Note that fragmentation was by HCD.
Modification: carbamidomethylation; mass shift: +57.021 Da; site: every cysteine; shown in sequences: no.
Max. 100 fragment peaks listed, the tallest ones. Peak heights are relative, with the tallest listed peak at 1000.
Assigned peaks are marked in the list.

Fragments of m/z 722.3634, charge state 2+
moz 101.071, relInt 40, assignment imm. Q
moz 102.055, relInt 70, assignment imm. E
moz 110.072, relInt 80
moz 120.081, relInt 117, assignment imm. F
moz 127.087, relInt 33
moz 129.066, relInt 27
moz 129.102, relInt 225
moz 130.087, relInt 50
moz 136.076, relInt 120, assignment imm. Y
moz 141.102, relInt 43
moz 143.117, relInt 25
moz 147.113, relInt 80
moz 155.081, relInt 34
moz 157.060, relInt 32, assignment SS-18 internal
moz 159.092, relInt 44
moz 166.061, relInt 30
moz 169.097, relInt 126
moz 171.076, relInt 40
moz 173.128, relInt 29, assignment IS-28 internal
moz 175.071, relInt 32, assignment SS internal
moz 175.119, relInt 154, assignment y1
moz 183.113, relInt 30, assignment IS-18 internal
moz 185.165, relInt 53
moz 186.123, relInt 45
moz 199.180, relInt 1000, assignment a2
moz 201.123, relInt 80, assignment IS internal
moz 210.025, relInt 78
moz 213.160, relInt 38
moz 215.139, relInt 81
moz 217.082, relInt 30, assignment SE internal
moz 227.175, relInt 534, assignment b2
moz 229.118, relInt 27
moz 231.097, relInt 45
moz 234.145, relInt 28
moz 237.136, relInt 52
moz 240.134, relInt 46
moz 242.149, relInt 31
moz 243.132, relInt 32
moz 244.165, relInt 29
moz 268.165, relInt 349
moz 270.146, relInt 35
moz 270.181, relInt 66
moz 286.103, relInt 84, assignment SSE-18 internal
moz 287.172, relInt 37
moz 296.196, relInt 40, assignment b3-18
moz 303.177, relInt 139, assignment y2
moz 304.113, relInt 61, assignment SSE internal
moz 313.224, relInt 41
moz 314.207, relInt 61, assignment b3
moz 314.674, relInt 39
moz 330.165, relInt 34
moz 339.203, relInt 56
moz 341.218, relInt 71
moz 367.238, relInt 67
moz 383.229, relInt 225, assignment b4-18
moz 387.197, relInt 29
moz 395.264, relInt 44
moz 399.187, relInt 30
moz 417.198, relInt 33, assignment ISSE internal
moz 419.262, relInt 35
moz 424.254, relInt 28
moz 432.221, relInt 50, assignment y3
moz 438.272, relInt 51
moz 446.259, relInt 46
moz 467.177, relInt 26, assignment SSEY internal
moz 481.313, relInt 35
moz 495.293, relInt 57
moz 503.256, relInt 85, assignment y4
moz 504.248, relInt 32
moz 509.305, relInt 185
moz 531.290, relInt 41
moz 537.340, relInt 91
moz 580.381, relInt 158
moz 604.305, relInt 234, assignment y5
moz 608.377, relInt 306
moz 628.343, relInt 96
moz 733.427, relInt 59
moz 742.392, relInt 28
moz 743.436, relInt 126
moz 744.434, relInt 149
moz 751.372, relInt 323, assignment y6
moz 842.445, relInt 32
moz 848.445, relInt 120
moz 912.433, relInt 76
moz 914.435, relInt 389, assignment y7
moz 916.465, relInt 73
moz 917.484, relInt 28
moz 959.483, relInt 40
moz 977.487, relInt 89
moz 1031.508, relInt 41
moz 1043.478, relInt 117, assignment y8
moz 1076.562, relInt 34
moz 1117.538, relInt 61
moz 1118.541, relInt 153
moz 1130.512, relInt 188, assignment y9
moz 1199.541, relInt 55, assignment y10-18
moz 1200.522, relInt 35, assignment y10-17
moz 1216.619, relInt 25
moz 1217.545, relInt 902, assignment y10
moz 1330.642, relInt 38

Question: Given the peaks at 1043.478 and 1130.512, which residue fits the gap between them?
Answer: A difference of 87.034 is observed; it matches serine (S), residue mass 87.032.

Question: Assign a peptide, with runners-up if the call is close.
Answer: LISSEYFTAEQR
Chance of being right: 99%